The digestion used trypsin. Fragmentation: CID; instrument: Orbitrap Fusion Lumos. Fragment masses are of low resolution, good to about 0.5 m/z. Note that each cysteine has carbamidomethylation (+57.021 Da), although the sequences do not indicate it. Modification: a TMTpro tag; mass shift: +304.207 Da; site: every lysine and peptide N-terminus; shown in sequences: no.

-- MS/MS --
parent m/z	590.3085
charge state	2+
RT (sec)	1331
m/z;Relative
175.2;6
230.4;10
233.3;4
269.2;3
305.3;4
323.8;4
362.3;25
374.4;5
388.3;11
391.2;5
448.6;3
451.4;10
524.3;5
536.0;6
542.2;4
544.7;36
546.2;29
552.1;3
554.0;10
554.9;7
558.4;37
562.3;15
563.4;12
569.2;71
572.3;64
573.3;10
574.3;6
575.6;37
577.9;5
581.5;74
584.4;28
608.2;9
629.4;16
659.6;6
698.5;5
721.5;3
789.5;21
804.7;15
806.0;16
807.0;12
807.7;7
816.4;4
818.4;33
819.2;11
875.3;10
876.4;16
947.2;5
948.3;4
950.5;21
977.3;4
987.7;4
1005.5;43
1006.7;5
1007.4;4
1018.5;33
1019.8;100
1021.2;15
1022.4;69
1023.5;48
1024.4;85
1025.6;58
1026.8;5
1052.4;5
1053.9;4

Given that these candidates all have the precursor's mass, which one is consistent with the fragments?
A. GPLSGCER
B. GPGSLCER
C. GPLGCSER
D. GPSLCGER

Candidate C: GPLGCSER. Matched b and y ions by option: 9 for A, 6 for B, 11 for C and 9 for D.

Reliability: very strong
Matched peaks: precursor-H2O++ 581.5, b3 572.3, b7 1005.5, y7 818.4, b1 362.3, b5 789.5, b4 629.4, b6 876.4, y7 isotope 819.2, b3 isotope 573.3, y5 608.2, y1 175.2, y3 391.2